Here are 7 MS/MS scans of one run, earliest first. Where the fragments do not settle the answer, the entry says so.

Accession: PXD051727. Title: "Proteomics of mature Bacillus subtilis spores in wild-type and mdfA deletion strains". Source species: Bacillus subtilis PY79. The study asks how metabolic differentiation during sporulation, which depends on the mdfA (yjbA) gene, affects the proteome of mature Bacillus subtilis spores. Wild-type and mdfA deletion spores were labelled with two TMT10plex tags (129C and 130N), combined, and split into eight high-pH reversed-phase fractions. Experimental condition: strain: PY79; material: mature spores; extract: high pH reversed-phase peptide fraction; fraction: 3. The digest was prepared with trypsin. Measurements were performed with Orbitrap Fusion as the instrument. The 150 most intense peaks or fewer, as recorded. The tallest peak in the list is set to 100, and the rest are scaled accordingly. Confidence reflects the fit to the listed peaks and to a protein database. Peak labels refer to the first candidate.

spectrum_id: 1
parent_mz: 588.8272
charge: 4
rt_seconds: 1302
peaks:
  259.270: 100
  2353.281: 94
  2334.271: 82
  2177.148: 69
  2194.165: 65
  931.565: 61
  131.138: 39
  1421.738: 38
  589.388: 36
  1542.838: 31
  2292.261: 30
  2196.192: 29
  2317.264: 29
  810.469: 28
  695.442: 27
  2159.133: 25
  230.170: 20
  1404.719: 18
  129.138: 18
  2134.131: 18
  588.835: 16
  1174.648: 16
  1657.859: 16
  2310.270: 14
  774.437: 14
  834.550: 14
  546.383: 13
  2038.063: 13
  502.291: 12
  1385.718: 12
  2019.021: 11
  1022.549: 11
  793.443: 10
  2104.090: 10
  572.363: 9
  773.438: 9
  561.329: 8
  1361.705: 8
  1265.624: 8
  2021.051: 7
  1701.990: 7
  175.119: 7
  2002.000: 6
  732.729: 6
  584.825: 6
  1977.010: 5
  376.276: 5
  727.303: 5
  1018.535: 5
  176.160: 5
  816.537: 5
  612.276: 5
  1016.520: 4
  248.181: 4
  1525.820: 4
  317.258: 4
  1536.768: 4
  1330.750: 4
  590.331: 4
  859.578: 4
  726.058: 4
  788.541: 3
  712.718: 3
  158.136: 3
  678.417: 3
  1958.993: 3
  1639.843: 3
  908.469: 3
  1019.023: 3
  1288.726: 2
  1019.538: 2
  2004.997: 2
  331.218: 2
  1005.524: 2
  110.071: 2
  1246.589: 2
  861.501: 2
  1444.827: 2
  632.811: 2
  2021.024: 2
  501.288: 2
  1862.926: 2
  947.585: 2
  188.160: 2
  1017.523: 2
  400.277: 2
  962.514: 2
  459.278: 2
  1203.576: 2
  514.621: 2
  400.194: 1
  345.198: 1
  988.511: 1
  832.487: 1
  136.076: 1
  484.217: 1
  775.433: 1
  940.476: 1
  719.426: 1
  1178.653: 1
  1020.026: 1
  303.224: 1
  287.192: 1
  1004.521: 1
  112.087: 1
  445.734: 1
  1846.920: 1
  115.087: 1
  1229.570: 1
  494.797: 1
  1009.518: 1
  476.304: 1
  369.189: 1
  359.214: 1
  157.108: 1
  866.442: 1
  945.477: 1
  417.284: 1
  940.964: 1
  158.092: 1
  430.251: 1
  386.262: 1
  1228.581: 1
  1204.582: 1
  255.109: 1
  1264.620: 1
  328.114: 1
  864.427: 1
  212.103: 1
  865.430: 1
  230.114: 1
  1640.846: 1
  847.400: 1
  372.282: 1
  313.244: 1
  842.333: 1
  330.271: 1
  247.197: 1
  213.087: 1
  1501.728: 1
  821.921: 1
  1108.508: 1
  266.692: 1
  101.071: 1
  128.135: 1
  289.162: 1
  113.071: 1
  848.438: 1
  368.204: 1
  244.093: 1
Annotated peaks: 175.119 -> y1+ | 266.692 -> y2++ | 695.442 -> y3+ | 810.469 -> y4+ | 1022.549 -> y6+ | 1178.653 -> y7+ | 1421.738 -> y10+ | 1536.768 -> y11+ | 331.218 -> b1+ | 459.278 -> b2+ | 816.537 -> b3+ | 931.565 -> b4+ | 494.797 -> b5++ | 1174.648 -> b7+ | 1330.750 -> b8+ | 1542.838 -> b10+ | 1657.859 -> b11+ | 157.108 -> y1-H2O+ | 158.092 -> y1-NH3+ | 678.417 -> y3-NH3+ | 793.443 -> y4-NH3+ | 908.469 -> y5-NH3+ | 1005.524 -> y6-NH3+ | 1404.719 -> y10-NH3+ | 1639.843 -> b11-H2O+ | 303.224 -> a1+ | 788.541 -> a3+ | 244.093 -> int(N[Deamidated]GA) | 328.114 -> int(PDD) | 369.189 -> int(DRP) | 400.194 -> int(GADR) | 484.217 -> int(DRPD) | 848.438 -> int(PDDYK[TMT6plex]) | 101.071 -> Imm-Q | 112.087 -> Imm-R-NH3 | 136.076 -> Imm-Y | 230.170 -> cleaved tag | 128.135 -> reporter | 129.138 -> reporter | 131.138 -> reporter | 1640.846 -> b11-H2O+ isotope
Sequence: [TMT6plex]-TQK[TMT6plex]N[Deamidated]GADRPDDYK[TMT6plex]R
Posterior probability: 99%
Also possible: -
Molecular formula: C92[13C]12H169N26[15N]3O32 | Explained intensity: 29% | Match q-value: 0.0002 | Residues the ladder does not order: A6-D7, P9-D10

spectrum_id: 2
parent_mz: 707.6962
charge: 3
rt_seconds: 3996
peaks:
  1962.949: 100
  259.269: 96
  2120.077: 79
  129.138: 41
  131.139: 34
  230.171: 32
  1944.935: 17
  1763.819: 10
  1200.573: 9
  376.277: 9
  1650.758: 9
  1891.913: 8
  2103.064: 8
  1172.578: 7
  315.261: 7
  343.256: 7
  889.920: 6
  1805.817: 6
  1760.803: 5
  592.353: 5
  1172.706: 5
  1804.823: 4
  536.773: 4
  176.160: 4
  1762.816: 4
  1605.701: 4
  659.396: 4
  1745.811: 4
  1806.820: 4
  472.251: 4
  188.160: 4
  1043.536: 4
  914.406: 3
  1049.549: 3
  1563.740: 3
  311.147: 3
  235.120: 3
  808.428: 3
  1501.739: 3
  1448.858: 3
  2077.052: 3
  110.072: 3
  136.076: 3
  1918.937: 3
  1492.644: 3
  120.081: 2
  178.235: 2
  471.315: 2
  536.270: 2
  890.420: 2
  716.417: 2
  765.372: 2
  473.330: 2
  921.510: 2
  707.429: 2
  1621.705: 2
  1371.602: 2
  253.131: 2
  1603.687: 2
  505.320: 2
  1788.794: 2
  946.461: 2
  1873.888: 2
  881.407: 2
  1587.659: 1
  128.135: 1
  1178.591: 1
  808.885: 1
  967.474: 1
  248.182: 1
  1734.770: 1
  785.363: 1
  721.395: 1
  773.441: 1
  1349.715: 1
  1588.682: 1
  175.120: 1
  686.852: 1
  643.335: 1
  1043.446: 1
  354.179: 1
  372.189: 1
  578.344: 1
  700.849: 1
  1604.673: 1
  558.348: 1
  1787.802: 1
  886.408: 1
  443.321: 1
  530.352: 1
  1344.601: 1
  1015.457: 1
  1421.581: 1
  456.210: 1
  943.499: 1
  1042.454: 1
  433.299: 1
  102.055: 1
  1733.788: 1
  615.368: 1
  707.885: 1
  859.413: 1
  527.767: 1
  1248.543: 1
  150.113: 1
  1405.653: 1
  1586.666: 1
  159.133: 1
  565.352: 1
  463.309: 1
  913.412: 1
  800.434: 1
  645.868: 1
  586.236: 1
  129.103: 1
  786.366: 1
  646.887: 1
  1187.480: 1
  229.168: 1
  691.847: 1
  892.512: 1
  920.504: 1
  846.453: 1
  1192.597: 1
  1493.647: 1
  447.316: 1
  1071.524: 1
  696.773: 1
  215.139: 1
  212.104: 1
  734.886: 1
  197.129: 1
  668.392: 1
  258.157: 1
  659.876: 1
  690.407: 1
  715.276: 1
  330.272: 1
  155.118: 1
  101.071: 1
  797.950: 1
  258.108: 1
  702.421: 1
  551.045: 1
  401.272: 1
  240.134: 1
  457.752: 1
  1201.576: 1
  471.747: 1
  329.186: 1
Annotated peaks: none made
Sequence: not identified

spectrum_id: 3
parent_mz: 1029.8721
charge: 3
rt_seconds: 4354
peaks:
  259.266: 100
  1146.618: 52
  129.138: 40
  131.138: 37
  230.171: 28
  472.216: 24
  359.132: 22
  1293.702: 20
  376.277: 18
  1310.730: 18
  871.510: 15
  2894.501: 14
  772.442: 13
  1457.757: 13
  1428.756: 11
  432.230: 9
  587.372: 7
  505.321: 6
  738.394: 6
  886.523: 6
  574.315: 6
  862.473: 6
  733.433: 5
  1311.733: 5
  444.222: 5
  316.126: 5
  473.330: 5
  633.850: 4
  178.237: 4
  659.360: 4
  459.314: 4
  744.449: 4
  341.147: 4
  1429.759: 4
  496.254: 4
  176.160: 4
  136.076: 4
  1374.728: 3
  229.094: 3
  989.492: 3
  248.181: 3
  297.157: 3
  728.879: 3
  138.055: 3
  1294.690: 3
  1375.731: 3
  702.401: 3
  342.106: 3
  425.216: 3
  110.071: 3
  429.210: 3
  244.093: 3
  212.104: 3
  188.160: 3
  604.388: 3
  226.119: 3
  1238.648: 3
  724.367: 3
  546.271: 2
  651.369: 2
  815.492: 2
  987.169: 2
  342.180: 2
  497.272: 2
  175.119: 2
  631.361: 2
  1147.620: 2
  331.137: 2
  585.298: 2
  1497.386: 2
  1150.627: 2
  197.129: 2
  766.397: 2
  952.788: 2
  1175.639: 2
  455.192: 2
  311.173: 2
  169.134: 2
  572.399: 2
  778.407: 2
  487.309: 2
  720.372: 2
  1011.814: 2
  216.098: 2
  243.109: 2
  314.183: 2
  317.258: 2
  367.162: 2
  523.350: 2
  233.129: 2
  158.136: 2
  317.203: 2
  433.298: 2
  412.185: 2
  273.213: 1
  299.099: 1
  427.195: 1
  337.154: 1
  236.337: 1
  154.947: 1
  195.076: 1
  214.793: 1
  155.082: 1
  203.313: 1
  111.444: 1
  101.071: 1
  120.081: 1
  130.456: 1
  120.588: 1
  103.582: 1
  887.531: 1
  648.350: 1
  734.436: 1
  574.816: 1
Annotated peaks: 376.277 -> y1+ | 505.321 -> y2+ | 604.388 -> y3+ | 733.433 -> y4+ | 862.473 -> y5+ | 317.203 -> b1+ | 1146.618 -> b6+ | 728.879 -> b8++ | 487.309 -> y2-H2O+ | 720.372 -> b8-NH3++ | 311.173 -> int(PVN) | 342.180 -> int(VNQ) | 429.210 -> int(VNQS) | 101.071 -> Imm-Q | 120.081 -> Imm-F | 136.076 -> Imm-Y | 230.171 -> cleaved tag | 129.138 -> reporter | 131.138 -> reporter | 734.436 -> y4+ isotope | 1147.620 -> b6+ isotope
Sequence: [TMT6plex]-SNK[TMT6plex]ENDFYPVNQSEIEEVEK[TMT6plex] isolated at M+2
Posterior probability: 85%
Also possible: -
Molecular formula: C127[13C]12H216N29[15N]3O46 | Explained intensity: 32% | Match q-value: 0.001 | Residues the ladder does not order: N2-D6, F7-Y8, P9-I15

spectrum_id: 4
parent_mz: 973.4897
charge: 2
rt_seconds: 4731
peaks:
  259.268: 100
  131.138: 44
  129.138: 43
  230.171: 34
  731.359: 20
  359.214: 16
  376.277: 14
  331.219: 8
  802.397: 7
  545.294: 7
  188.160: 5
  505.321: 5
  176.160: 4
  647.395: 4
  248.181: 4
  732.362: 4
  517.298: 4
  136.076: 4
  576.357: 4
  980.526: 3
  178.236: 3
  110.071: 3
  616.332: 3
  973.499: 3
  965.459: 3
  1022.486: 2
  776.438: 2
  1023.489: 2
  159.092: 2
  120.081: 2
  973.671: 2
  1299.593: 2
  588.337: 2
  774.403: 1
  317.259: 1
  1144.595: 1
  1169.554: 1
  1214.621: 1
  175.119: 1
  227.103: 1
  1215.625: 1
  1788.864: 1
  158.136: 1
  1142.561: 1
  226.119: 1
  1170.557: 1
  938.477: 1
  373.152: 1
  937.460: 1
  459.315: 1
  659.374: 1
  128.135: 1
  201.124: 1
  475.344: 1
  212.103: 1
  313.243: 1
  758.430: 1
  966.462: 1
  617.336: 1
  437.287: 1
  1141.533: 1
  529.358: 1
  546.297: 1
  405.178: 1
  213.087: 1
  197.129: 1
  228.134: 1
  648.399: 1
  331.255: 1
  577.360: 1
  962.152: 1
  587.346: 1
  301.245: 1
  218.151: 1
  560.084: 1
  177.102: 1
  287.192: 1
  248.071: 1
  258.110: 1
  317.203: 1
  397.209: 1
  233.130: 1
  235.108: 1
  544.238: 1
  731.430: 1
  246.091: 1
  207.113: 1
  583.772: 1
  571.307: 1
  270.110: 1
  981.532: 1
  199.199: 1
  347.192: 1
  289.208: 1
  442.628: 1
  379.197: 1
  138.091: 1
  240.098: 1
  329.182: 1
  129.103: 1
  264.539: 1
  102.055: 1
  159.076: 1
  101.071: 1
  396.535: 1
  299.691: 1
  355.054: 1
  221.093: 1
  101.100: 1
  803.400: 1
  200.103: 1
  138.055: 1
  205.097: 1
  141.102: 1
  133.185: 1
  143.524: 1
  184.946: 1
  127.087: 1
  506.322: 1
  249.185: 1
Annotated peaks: 376.277 -> y1+ | 505.321 -> y2+ | 576.357 -> y3+ | 647.395 -> y4+ | 776.438 -> y5+ | 980.526 -> y7+ | 1214.621 -> y9+ | 359.214 -> b1+ | 545.294 -> b2+ | 616.332 -> b3+ | 731.359 -> b4+ | 802.397 -> b5+ | 965.459 -> b6+ | 1022.486 -> b7+ | 1169.554 -> b8+ | 758.430 -> y5-H2O+ | 331.219 -> a1+ | 517.298 -> a2+ | 588.337 -> a3+ | 774.403 -> a5+ | 937.460 -> a6+ | 177.102 -> int(GF-CO) | 205.097 -> int(GF) | 207.113 -> int(AY-CO) | 221.093 -> int(YG) | 235.108 -> int(AY) | 258.110 -> int(ADA) | 373.152 -> int(WAD) | 405.178 -> int(GFEA) | 102.055 -> Imm-E | 120.081 -> Imm-F | 136.076 -> Imm-Y | 159.092 -> Imm-W | 230.171 -> cleaved tag | 128.135 -> reporter | 129.138 -> reporter | 131.138 -> reporter | 506.322 -> y2+ isotope | 546.297 -> b2+ isotope | 577.360 -> y3+ isotope | 617.336 -> b3+ isotope | 648.399 -> y4+ isotope | 732.362 -> b4+ isotope | 803.400 -> b5+ isotope | 966.462 -> b6+ isotope | 981.532 -> y7+ isotope | 1023.489 -> b7+ isotope | 1170.557 -> b8+ isotope | 1215.625 -> y9+ isotope
Sequence: [TMT6plex]-EWADAYGFEAAEK[TMT6plex] isolated at M+1
Posterior probability: 99%
Also possible: -
Molecular formula: C84[13C]8H131N17[15N]2O27 | Explained intensity: 60% | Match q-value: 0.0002 | Residues the ladder does not order: none

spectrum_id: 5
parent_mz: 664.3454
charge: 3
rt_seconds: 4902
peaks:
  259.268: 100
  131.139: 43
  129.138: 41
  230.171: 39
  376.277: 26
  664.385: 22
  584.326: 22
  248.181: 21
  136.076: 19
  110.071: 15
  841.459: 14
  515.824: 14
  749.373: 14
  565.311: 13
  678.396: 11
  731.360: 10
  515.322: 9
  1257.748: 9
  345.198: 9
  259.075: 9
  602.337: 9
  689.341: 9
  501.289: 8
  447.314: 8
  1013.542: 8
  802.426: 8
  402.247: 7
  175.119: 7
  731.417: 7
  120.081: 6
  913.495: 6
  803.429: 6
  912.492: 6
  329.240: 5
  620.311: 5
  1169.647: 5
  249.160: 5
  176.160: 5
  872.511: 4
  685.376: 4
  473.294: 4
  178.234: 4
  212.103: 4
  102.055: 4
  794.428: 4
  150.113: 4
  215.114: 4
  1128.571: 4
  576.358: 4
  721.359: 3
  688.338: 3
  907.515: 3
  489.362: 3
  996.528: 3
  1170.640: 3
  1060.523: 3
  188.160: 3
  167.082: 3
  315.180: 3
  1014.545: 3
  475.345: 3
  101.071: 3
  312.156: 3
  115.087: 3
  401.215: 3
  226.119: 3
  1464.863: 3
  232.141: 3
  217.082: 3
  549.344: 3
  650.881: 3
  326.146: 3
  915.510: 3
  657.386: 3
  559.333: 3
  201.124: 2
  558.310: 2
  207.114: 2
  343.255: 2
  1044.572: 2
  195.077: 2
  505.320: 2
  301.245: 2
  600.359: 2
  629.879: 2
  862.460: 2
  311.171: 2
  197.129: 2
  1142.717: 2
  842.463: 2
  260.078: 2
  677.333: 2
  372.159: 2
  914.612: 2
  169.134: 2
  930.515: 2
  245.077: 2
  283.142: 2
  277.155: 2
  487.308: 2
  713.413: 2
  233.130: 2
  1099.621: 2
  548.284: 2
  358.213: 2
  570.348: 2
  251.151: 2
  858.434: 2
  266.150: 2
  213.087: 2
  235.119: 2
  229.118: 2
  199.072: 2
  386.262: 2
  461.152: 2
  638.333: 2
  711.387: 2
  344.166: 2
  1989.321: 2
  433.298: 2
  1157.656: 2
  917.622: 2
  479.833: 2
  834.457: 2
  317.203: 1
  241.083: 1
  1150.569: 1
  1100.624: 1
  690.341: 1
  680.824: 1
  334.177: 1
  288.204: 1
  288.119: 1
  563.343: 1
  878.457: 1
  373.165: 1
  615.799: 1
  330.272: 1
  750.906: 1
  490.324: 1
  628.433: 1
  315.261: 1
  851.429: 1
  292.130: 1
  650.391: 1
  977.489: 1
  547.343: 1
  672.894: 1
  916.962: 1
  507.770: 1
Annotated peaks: 175.119 -> y1+ | 232.141 -> y2+ | 402.247 -> y4+ | 565.311 -> y5+ | 678.396 -> y6+ | 841.459 -> y7+ | 912.492 -> y8+ | 1013.542 -> y9+ | 1128.571 -> y10+ | 345.198 -> b1+ | 501.289 -> b3+ | 602.337 -> b4+ | 749.373 -> b5+ | 862.460 -> b6+ | 977.489 -> b7+ | 215.114 -> y2-NH3+ | 548.284 -> y5-NH3+ | 584.326 -> b4-H2O+ | 685.376 -> b5-CH4SO+ | 731.360 -> b5-H2O+ | 1060.523 -> b8-H2O+ | 317.203 -> a1+ | 473.294 -> a3+ | 834.457 -> a6+ | 288.119 -> int(DTA) | 334.177 -> int(IYG) | 136.076 -> Imm-Y | 230.171 -> cleaved tag | 129.138 -> reporter | 131.139 -> reporter | 842.463 -> y7+ isotope | 913.495 -> y8+ isotope | 1014.545 -> y9+ isotope
Sequence: [TMT6plex]-N[Deamidated]GVTM[Oxidation]LDTAYIYGIGR isolated at M+1
Posterior probability: 90%
Also possible: -
Molecular formula: C85[13C]4H141N20[15N]O28S | Explained intensity: 39% | Residues the ladder does not order: G2-V3, G13-I14

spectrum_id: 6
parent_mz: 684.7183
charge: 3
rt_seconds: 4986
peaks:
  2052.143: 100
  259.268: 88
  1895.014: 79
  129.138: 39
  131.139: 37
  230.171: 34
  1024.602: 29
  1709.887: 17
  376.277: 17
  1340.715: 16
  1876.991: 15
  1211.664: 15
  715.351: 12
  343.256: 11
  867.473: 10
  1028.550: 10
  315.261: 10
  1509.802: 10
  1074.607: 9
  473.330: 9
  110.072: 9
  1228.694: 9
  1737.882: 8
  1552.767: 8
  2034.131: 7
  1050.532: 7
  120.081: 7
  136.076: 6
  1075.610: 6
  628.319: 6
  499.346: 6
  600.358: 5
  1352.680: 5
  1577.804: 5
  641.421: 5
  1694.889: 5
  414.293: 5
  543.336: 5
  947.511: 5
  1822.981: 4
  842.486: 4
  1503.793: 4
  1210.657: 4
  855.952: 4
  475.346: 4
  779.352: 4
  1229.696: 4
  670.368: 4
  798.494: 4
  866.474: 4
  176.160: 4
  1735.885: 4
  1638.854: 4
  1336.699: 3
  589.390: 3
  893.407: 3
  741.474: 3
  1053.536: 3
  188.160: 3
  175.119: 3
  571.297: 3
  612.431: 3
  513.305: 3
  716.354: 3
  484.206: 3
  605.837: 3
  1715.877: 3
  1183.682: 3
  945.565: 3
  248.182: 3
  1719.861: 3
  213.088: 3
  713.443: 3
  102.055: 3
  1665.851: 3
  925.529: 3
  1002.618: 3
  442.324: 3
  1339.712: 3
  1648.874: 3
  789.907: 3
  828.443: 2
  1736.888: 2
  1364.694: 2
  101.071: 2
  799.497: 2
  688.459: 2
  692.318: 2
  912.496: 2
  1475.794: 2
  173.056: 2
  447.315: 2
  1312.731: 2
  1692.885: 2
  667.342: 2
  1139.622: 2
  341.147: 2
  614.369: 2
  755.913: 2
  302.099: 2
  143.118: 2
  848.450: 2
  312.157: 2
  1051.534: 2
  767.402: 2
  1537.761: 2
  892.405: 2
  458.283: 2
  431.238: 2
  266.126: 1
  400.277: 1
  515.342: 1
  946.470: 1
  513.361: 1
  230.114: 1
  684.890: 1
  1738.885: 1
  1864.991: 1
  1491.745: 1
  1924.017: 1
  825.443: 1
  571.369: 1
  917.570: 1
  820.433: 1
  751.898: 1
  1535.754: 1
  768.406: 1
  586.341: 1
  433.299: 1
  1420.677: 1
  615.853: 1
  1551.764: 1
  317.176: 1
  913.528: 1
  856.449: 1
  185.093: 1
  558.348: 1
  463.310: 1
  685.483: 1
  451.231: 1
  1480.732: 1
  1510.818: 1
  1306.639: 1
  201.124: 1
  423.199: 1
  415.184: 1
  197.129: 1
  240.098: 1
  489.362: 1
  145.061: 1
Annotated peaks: 376.277 -> y1+ | 475.346 -> y2+ | 589.390 -> y3+ | 688.459 -> y4+ | 1002.618 -> y7+ | 1139.622 -> y8+ | 1210.657 -> y9+ | 605.837 -> y9++ | 1339.712 -> y10+ | 1509.802 -> y12+ | 1638.854 -> y13+ | 1709.887 -> y14+ | 343.256 -> b1+ | 414.293 -> b2+ | 543.336 -> b3+ | 600.358 -> b4+ | 713.443 -> b5+ | 842.486 -> b6+ | 913.528 -> b7+ | 1050.532 -> b8+ | 1364.694 -> b11+ | 1577.804 -> b13+ | 315.261 -> a1+ | 515.342 -> a3+ | 1336.699 -> a11+ | 2052.143 -> precursor+ | 101.071 -> Imm-Q | 102.055 -> Imm-E | 230.171 -> cleaved tag | 129.138 -> reporter | 131.139 -> reporter | 1051.534 -> b8+ isotope | 1510.818 -> y12+ isotope
Sequence: [TMT6plex]-IAEGLEADVSQVNVK[TMT6plex] plus a sodium ion in place of a proton (+21.982 Da), site not determined
Posterior probability: 90%
Also possible: -

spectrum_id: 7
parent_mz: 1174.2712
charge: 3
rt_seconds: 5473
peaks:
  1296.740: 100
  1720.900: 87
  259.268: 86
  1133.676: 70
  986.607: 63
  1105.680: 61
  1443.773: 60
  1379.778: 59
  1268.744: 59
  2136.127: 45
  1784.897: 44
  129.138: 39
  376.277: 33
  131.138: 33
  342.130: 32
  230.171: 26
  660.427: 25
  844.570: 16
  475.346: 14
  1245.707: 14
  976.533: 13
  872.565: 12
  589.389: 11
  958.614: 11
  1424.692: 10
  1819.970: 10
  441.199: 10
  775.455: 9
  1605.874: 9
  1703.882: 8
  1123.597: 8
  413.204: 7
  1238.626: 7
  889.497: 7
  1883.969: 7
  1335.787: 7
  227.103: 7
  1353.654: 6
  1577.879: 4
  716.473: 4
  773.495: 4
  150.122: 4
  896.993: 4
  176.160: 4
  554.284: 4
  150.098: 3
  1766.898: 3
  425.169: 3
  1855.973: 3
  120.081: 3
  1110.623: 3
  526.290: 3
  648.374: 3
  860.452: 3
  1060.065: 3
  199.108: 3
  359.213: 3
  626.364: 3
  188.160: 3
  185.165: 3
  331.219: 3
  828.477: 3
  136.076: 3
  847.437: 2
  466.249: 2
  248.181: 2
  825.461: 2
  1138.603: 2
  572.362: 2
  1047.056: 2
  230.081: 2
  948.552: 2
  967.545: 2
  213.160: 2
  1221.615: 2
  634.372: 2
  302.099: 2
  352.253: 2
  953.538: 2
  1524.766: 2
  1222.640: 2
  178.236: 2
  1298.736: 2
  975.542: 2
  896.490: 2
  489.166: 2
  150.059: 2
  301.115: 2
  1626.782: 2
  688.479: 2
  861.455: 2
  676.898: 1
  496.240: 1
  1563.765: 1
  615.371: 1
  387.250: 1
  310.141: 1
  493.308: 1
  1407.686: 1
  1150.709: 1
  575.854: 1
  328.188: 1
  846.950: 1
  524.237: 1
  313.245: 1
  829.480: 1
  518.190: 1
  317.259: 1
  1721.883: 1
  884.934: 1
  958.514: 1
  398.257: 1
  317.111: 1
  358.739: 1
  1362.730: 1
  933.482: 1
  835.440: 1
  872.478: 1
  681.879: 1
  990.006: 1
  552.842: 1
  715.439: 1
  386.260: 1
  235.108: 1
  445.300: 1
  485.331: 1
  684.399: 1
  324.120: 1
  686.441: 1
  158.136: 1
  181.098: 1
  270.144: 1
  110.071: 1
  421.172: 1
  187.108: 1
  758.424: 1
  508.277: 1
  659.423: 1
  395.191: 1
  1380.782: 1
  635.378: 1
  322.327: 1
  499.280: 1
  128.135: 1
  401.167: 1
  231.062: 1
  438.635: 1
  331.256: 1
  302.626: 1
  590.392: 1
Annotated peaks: 376.277 -> y1+ | 475.346 -> y2+ | 589.389 -> y3+ | 660.427 -> y4+ | 775.455 -> y5+ | 889.497 -> y6+ | 976.533 -> y7+ | 1123.597 -> y8+ | 1238.626 -> y9+ | 1353.654 -> y10+ | 1424.692 -> y11+ | 359.213 -> b1+ | 716.473 -> b2+ | 358.739 -> b2++ | 773.495 -> b3+ | 387.250 -> b3++ | 872.565 -> b4+ | 986.607 -> b5+ | 1133.676 -> b6+ | 1296.740 -> b7+ | 1443.773 -> b8+ | 835.440 -> b10++ | 1784.897 -> b11+ | 1883.969 -> b12+ | 572.362 -> y3-NH3+ | 758.424 -> y5-NH3+ | 872.478 -> y6-NH3+ | 958.514 -> y7-H2O+ | 1379.778 -> b8-CH4SO+ | 1605.874 -> b10-CH4SO+ | 1720.900 -> b11-CH4SO+ | 1766.898 -> b11-H2O+ | 1819.970 -> b12-CH4SO+ | 933.482 -> b12-H2O++ | 1563.765 -> b24-H2O++ | 331.219 -> a1+ | 688.479 -> a2+ | 844.570 -> a4+ | 958.614 -> a5+ | 1105.680 -> a6+ | 1268.744 -> a7+ | 1855.973 -> a12+ | 185.165 -> int(VL-CO) | 199.108 -> int(PE-CO) | 213.160 -> int(VL) | 227.103 -> int(PE) | 231.062 -> int(DD) | 235.108 -> int(FS) | 301.115 -> int(NDA) | 302.099 -> int(ADD) | 317.111 -> int(SND) | 324.120 -> int(PED-H2O) | 328.188 -> int(DVL) | 342.130 -> int(PED) | 401.167 -> int(VADD) | 441.199 -> int(PEDV) | 489.166 -> int(M[Oxidation]PED) | 554.284 -> int(PEDVL) | 120.081 -> Imm-F | 136.076 -> Imm-Y | 230.171 -> cleaved tag | 128.135 -> reporter | 129.138 -> reporter | 131.138 -> reporter | 590.392 -> y3+ isotope | 1380.782 -> b8-CH4SO+ isotope
Sequence: [TMT6plex]-EK[TMT6plex]GVNFYM[Oxidation]PEDVLVADDFSNDANVK[TMT6plex] isolated at M+1
Posterior probability: 99%
Also possible: -
Molecular formula: C148[13C]12H246N33[15N]3O50S | Explained intensity: 77% | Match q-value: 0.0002 | Residues the ladder does not order: P9-E10, L13-V14